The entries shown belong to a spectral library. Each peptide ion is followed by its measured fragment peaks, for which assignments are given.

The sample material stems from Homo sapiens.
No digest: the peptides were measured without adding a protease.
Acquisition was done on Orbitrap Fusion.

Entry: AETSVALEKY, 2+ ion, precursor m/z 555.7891
MZ = 102.055 ab = 0.30 annotation = immonium E, MZ = 129.102 ab = 0.79, MZ = 136.076 ab = 0.12 annotation = immonium Y, MZ = 147.113 ab = 0.05,
MZ = 155.082 ab = 0.28, MZ = 157.134 ab = 0.10 annotation = internal AL-CO, MZ = 159.113 ab = 0.05 annotation = internal SV-CO, MZ = 161.092 ab = 0.06 annotation = internal TS-CO,
MZ = 165.055 ab = 0.05, MZ = 171.077 ab = 0.10 annotation = internal TS-H2O, MZ = 171.113 ab = 0.05 annotation = internal VA, MZ = 173.093 ab = 1.00 annotation = a2,
MZ = 182.082 ab = 0.11 annotation = y1, MZ = 185.129 ab = 0.15 annotation = internal AL, MZ = 187.108 ab = 0.06 annotation = internal SV, MZ = 189.088 ab = 0.11 annotation = internal TS,
MZ = 201.088 ab = 0.74 annotation = b2, MZ = 201.123 ab = 0.06, MZ = 213.088 ab = 0.05, MZ = 240.135 ab = 0.67 annotation = internal EK-H2O,
MZ = 243.135 ab = 0.08 annotation = internal LE, MZ = 244.166 ab = 0.12, MZ = 257.124 ab = 0.04, MZ = 258.145 ab = 0.29 annotation = internal EK,
MZ = 267.117 ab = 0.14, MZ = 270.145 ab = 0.19 annotation = internal TSV-H2O, MZ = 284.125 ab = 0.10 annotation = b3-H2O, MZ = 284.197 ab = 0.05 annotation = internal VAL,
MZ = 288.156 ab = 0.11 annotation = internal TSV, MZ = 293.150 ab = 0.09 annotation = y2-NH3, MZ = 302.135 ab = 0.10 annotation = b3, MZ = 310.177 ab = 0.66 annotation = y2,
MZ = 314.171 ab = 0.13 annotation = internal ALE, MZ = 341.182 ab = 0.10, MZ = 353.146 ab = 0.13, MZ = 353.219 ab = 0.05 annotation = internal LEK-H2O,
MZ = 359.193 ab = 0.21 annotation = internal TSVA, MZ = 371.157 ab = 0.13 annotation = b4-H2O, MZ = 371.229 ab = 0.14 annotation = internal LEK, MZ = 381.178 ab = 0.07,
MZ = 399.188 ab = 0.06, MZ = 413.241 ab = 0.05 annotation = internal VALE, MZ = 421.210 ab = 0.21 annotation = y3-H2O, MZ = 439.220 ab = 0.31 annotation = y3,
MZ = 442.231 ab = 0.06, MZ = 442.268 ab = 0.05 annotation = internal ALEK, MZ = 452.215 ab = 0.11, MZ = 454.267 ab = 0.11,
MZ = 470.225 ab = 0.13 annotation = b5-H2O, MZ = 472.275 ab = 0.06, MZ = 500.272 ab = 0.05, MZ = 541.263 ab = 0.07 annotation = b6-H2O,
MZ = 552.304 ab = 0.28 annotation = y4, MZ = 565.301 ab = 0.06, MZ = 583.310 ab = 0.13, MZ = 601.322 ab = 0.05,
MZ = 605.331 ab = 0.06 annotation = y5-H2O, MZ = 623.341 ab = 0.63 annotation = y5, MZ = 679.386 ab = 0.09, MZ = 704.399 ab = 0.05 annotation = y6-H2O,
MZ = 722.409 ab = 0.27 annotation = y6, MZ = 752.338 ab = 0.05, MZ = 809.443 ab = 0.30 annotation = y7, MZ = 910.489 ab = 0.65 annotation = y8
Confidence in the match: 99%

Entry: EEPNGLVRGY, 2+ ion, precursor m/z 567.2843
MZ = 102.055 ab = 0.05 annotation = a1, MZ = 105.066 ab = 0.02, MZ = 110.071 ab = 0.03, MZ = 115.086 ab = 0.03,
MZ = 120.081 ab = 0.02, MZ = 129.066 ab = 0.02, MZ = 129.102 ab = 0.02, MZ = 136.076 ab = 0.03 annotation = immonium Y,
MZ = 167.082 ab = 0.07, MZ = 168.065 ab = 0.02, MZ = 173.092 ab = 0.02, MZ = 173.444 ab = 0.04,
MZ = 181.061 ab = 0.02, MZ = 182.081 ab = 0.02 annotation = y1, MZ = 184.108 ab = 0.04 annotation = internal PN-CO, MZ = 195.077 ab = 0.08,
MZ = 212.103 ab = 0.14 annotation = internal PN, MZ = 213.087 ab = 0.08, MZ = 216.099 ab = 0.05, MZ = 231.098 ab = 0.18 annotation = a2,
MZ = 239.150 ab = 0.02, MZ = 241.082 ab = 0.07 annotation = b2-H2O, MZ = 259.092 ab = 0.05 annotation = b2, MZ = 269.125 ab = 0.07 annotation = internal PNG,
MZ = 285.156 ab = 0.01 annotation = internal NGL, MZ = 319.140 ab = 0.04, MZ = 337.187 ab = 0.12, MZ = 354.214 ab = 0.03,
MZ = 365.182 ab = 0.03, MZ = 378.176 ab = 0.04 annotation = y3-NH3, MZ = 380.156 ab = 0.01, MZ = 382.209 ab = 0.03 annotation = internal PNGL,
MZ = 394.706 ab = 0.01, MZ = 395.204 ab = 0.13 annotation = y3, MZ = 429.237 ab = 0.04, MZ = 429.728 ab = 0.10 annotation = y8-NH3 2+,
MZ = 438.241 ab = 0.22 annotation = y8 2+, MZ = 479.187 ab = 0.03, MZ = 494.273 ab = 0.30 annotation = y4, MZ = 509.200 ab = 0.04 annotation = b5-H2O,
MZ = 558.761 ab = 0.03, MZ = 607.357 ab = 0.11 annotation = y5, MZ = 620.352 ab = 0.02, MZ = 637.379 ab = 0.02 annotation = internal PNGLVR,
MZ = 664.379 ab = 0.67 annotation = y6, MZ = 683.299 ab = 0.02, MZ = 698.385 ab = 0.05, MZ = 712.411 ab = 0.05,
MZ = 718.354 ab = 0.09, MZ = 743.384 ab = 0.07, MZ = 744.369 ab = 0.03, MZ = 761.395 ab = 0.24 annotation = y7-NH3,
MZ = 778.422 ab = 1.00 annotation = y7, MZ = 788.405 ab = 0.03, MZ = 789.391 ab = 0.09, MZ = 847.396 ab = 0.05,
MZ = 857.466 ab = 0.01, MZ = 858.449 ab = 0.09 annotation = y8-NH3, MZ = 875.474 ab = 0.91 annotation = y8, MZ = 877.116 ab = 0.01,
MZ = 918.432 ab = 0.20, MZ = 933.442 ab = 0.04, MZ = 986.504 ab = 0.03 annotation = y9-H2O, MZ = 1029.468 ab = 0.01
Confidence in the match: 99%

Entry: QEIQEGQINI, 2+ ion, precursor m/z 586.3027
MZ = 101.070 ab = 0.18 annotation = a1, MZ = 102.055 ab = 0.07 annotation = immonium E, MZ = 129.102 ab = 0.08, MZ = 132.102 ab = 0.13 annotation = y1,
MZ = 136.075 ab = 0.08, MZ = 166.086 ab = 0.08, MZ = 173.435 ab = 0.07, MZ = 173.445 ab = 1.00,
MZ = 186.088 ab = 0.07 annotation = internal GQ, MZ = 187.108 ab = 0.10, MZ = 189.087 ab = 0.05, MZ = 200.140 ab = 0.11,
MZ = 201.555 ab = 0.04, MZ = 212.092 ab = 0.22, MZ = 228.135 ab = 0.23 annotation = y2-H2O, MZ = 229.118 ab = 0.49 annotation = y2-NH3,
MZ = 240.099 ab = 0.09 annotation = b2-H2O, MZ = 241.082 ab = 0.09 annotation = b2-NH3, MZ = 242.150 ab = 0.17 annotation = internal IQ, MZ = 243.134 ab = 0.05 annotation = internal EI,
MZ = 246.145 ab = 0.35 annotation = y2, MZ = 251.270 ab = 0.05, MZ = 254.150 ab = 0.06, MZ = 258.109 ab = 0.26 annotation = b2,
MZ = 296.197 ab = 0.08, MZ = 297.120 ab = 0.19 annotation = internal QEG-H2O, MZ = 315.131 ab = 0.20 annotation = internal QEG, MZ = 318.460 ab = 0.05,
MZ = 318.485 ab = 0.05, MZ = 322.642 ab = 0.05, MZ = 326.172 ab = 0.07, MZ = 328.859 ab = 0.05,
MZ = 353.182 ab = 0.23 annotation = b3-H2O, MZ = 354.166 ab = 0.25 annotation = b3-NH3, MZ = 371.193 ab = 0.35 annotation = b3, MZ = 408.151 ab = 0.08,
MZ = 414.202 ab = 0.05, MZ = 424.019 ab = 0.11, MZ = 426.163 ab = 0.16, MZ = 436.671 ab = 0.10,
MZ = 443.189 ab = 0.10 annotation = internal QEGQ, MZ = 472.194 ab = 0.06, MZ = 481.241 ab = 0.13 annotation = b4-H2O, MZ = 482.225 ab = 0.12 annotation = b4-NH3,
MZ = 485.708 ab = 0.10, MZ = 499.252 ab = 0.14 annotation = b4, MZ = 545.435 ab = 0.07, MZ = 610.283 ab = 0.12 annotation = b5-H2O,
MZ = 611.271 ab = 0.25 annotation = b5-NH3, MZ = 628.297 ab = 0.24 annotation = b5, MZ = 666.067 ab = 0.08, MZ = 667.307 ab = 0.14 annotation = b6-H2O,
MZ = 683.267 ab = 0.09, MZ = 684.332 ab = 0.14, MZ = 685.319 ab = 0.28 annotation = b6, MZ = 702.344 ab = 0.10,
MZ = 795.368 ab = 0.46 annotation = b7-H2O, MZ = 796.349 ab = 0.22 annotation = b7-NH3, MZ = 813.380 ab = 0.30 annotation = b7, MZ = 884.660 ab = 0.09,
MZ = 948.458 ab = 0.08, MZ = 1053.406 ab = 0.16, MZ = 1071.418 ab = 0.42, MZ = 1145.202 ab = 0.10
Confidence in the match: 99%

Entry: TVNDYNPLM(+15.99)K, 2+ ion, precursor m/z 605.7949
MZ = 101.071 ab = 0.05, MZ = 102.055 ab = 0.02, MZ = 110.072 ab = 0.03, MZ = 120.081 ab = 0.05,
MZ = 126.055 ab = 0.05, MZ = 126.076 ab = 0.02, MZ = 129.103 ab = 0.12 annotation = y1-H2O, MZ = 134.853 ab = 0.02,
MZ = 136.076 ab = 0.04 annotation = immonium Y, MZ = 143.319 ab = 0.02, MZ = 146.998 ab = 0.02, MZ = 147.483 ab = 0.02,
MZ = 151.194 ab = 0.02, MZ = 166.087 ab = 0.04, MZ = 169.574 ab = 0.02, MZ = 170.037 ab = 0.04,
MZ = 172.034 ab = 0.03, MZ = 173.129 ab = 1.00 annotation = a2, MZ = 173.442 ab = 0.22, MZ = 173.469 ab = 0.02,
MZ = 182.081 ab = 0.02, MZ = 186.235 ab = 0.02, MZ = 197.608 ab = 0.02, MZ = 201.124 ab = 0.15 annotation = b2,
MZ = 225.135 ab = 0.02, MZ = 230.150 ab = 0.04 annotation = y2-CH4SO, MZ = 231.098 ab = 0.05, MZ = 241.083 ab = 0.03,
MZ = 294.150 ab = 0.10 annotation = y2, MZ = 301.825 ab = 0.03, MZ = 317.010 ab = 0.04, MZ = 317.038 ab = 0.03,
MZ = 317.063 ab = 0.04, MZ = 317.082 ab = 0.04, MZ = 358.180 ab = 0.08 annotation = internal PLM(+15.99), MZ = 363.379 ab = 0.03,
MZ = 377.082 ab = 0.04, MZ = 389.187 ab = 0.03, MZ = 393.143 ab = 0.06 annotation = internal NDY, MZ = 397.459 ab = 0.04,
MZ = 416.191 ab = 0.03, MZ = 422.046 ab = 0.05, MZ = 422.097 ab = 0.05, MZ = 422.131 ab = 0.05,
MZ = 440.287 ab = 0.21 annotation = y4-CH4SO, MZ = 504.287 ab = 0.29 annotation = y4, MZ = 509.477 ab = 0.03, MZ = 554.333 ab = 0.04 annotation = y5-CH4SO,
MZ = 594.545 ab = 0.03, MZ = 618.331 ab = 0.09 annotation = y5, MZ = 622.021 ab = 0.04, MZ = 681.923 ab = 0.03,
MZ = 762.597 ab = 0.03, MZ = 781.394 ab = 0.17 annotation = y6, MZ = 832.424 ab = 0.06 annotation = y7-CH4SO, MZ = 880.466 ab = 0.05,
MZ = 880.646 ab = 0.05, MZ = 880.745 ab = 0.04, MZ = 896.427 ab = 0.06 annotation = y7, MZ = 929.443 ab = 0.06,
MZ = 946.465 ab = 0.46 annotation = y8-CH4SO, MZ = 1010.461 ab = 0.33 annotation = y8, MZ = 1154.617 ab = 0.04, MZ = 1170.171 ab = 0.06
Confidence in the match: 99%

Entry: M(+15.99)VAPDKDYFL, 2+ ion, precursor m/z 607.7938
MZ = 120.081 ab = 0.61 annotation = immonium F, MZ = 127.087 ab = 0.07, MZ = 129.102 ab = 0.16, MZ = 132.102 ab = 0.19 annotation = y1,
MZ = 135.137 ab = 0.04, MZ = 136.076 ab = 0.19 annotation = immonium Y, MZ = 138.091 ab = 0.04, MZ = 140.071 ab = 0.03,
MZ = 155.118 ab = 0.38, MZ = 173.443 ab = 0.37, MZ = 175.119 ab = 0.03, MZ = 183.113 ab = 0.11 annotation = b2-CH4SO,
MZ = 185.093 ab = 0.04, MZ = 188.699 ab = 0.03, MZ = 203.103 ab = 0.18, MZ = 213.088 ab = 0.04,
MZ = 219.117 ab = 1.00 annotation = a2, MZ = 226.119 ab = 0.17, MZ = 226.155 ab = 0.06, MZ = 231.098 ab = 0.05,
MZ = 236.140 ab = 0.05, MZ = 239.095 ab = 0.05, MZ = 240.133 ab = 0.04, MZ = 244.130 ab = 0.04,
MZ = 247.112 ab = 0.70 annotation = b2, MZ = 251.103 ab = 0.05, MZ = 254.150 ab = 0.28 annotation = b3-CH4SO, MZ = 279.171 ab = 0.09 annotation = y2,
MZ = 283.144 ab = 0.04, MZ = 317.614 ab = 0.04, MZ = 317.719 ab = 0.12, MZ = 318.149 ab = 0.61 annotation = b3,
MZ = 341.182 ab = 0.27 annotation = internal PDK, MZ = 412.218 ab = 0.07 annotation = internal APDK, MZ = 422.990 ab = 0.11, MZ = 423.025 ab = 0.06,
MZ = 438.199 ab = 0.24, MZ = 448.671 ab = 0.06, MZ = 456.209 ab = 0.31 annotation = internal PDKD, MZ = 459.724 ab = 0.14,
MZ = 468.286 ab = 0.06, MZ = 470.277 ab = 0.06, MZ = 509.237 ab = 0.10, MZ = 527.247 ab = 0.09,
MZ = 590.764 ab = 0.06, MZ = 591.281 ab = 0.26, MZ = 619.272 ab = 0.50 annotation = internal PDKDY, MZ = 662.317 ab = 0.08,
MZ = 664.296 ab = 0.07, MZ = 685.360 ab = 0.09 annotation = y5, MZ = 690.312 ab = 0.36, MZ = 738.349 ab = 0.39,
MZ = 765.877 ab = 0.06, MZ = 766.341 ab = 0.55 annotation = internal PDKDYF, MZ = 773.356 ab = 0.13 annotation = b7, MZ = 837.377 ab = 0.34,
MZ = 882.553 ab = 0.21, MZ = 882.657 ab = 0.07, MZ = 897.440 ab = 0.54 annotation = y7, MZ = 936.415 ab = 0.08 annotation = b8,
MZ = 955.424 ab = 0.10, MZ = 968.474 ab = 0.27 annotation = y8, MZ = 983.404 ab = 0.07, MZ = 1048.267 ab = 0.07
Confidence in the match: 99%

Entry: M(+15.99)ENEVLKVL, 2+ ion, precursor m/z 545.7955
MZ = 110.072 ab = 0.04, MZ = 120.081 ab = 0.04, MZ = 129.103 ab = 1.00, MZ = 132.102 ab = 0.09 annotation = y1,
MZ = 136.076 ab = 0.04, MZ = 138.055 ab = 0.14, MZ = 173.440 ab = 0.21, MZ = 173.450 ab = 0.03,
MZ = 185.057 ab = 0.05, MZ = 185.093 ab = 0.13, MZ = 202.054 ab = 0.04, MZ = 229.120 ab = 0.03,
MZ = 231.172 ab = 0.17 annotation = y2, MZ = 242.188 ab = 0.19, MZ = 244.094 ab = 0.18, MZ = 249.092 ab = 0.17 annotation = a2,
MZ = 259.076 ab = 0.06 annotation = b2-H2O, MZ = 277.086 ab = 0.16 annotation = b2, MZ = 281.220 ab = 0.03, MZ = 294.882 ab = 0.03,
MZ = 317.675 ab = 0.04, MZ = 317.704 ab = 0.09, MZ = 317.727 ab = 0.05, MZ = 317.747 ab = 0.04,
MZ = 325.154 ab = 0.04 annotation = internal NEV-H2O, MZ = 326.136 ab = 0.04, MZ = 341.256 ab = 0.05 annotation = y3-H2O, MZ = 343.161 ab = 0.23 annotation = internal NEV,
MZ = 359.267 ab = 0.22 annotation = y3, MZ = 373.139 ab = 0.05 annotation = internal ENE, MZ = 383.121 ab = 0.05, MZ = 391.130 ab = 0.15 annotation = b3,
MZ = 422.966 ab = 0.07, MZ = 423.005 ab = 0.06, MZ = 440.325 ab = 0.07 annotation = internal VLKV, MZ = 454.193 ab = 0.06,
MZ = 456.173 ab = 0.05 annotation = b4-CH4SO, MZ = 456.249 ab = 0.05 annotation = internal NEVL, MZ = 471.733 ab = 0.04 annotation = b8-NH3 2+, MZ = 472.350 ab = 0.09 annotation = y4,
MZ = 482.192 ab = 0.06, MZ = 497.179 ab = 0.04, MZ = 513.797 ab = 0.04 annotation = parent-CH4SO 2+, MZ = 520.173 ab = 0.32 annotation = b4,
MZ = 555.242 ab = 0.06 annotation = b5-CH4SO, MZ = 591.245 ab = 0.07 annotation = a5, MZ = 602.214 ab = 0.05 annotation = b5-NH3, MZ = 619.240 ab = 0.28 annotation = b5,
MZ = 629.486 ab = 0.05, MZ = 645.150 ab = 0.05, MZ = 653.258 ab = 0.07, MZ = 665.403 ab = 0.06,
MZ = 668.329 ab = 0.24 annotation = b6-CH4SO, MZ = 683.415 ab = 0.09, MZ = 715.299 ab = 0.06 annotation = b6-NH3, MZ = 730.328 ab = 0.05,
MZ = 732.325 ab = 0.08 annotation = b6, MZ = 758.441 ab = 0.17, MZ = 814.509 ab = 0.07 annotation = y7, MZ = 822.438 ab = 0.08,
MZ = 871.529 ab = 0.22, MZ = 882.489 ab = 0.10, MZ = 882.591 ab = 0.07, MZ = 1084.913 ab = 0.06
Confidence in the match: 99%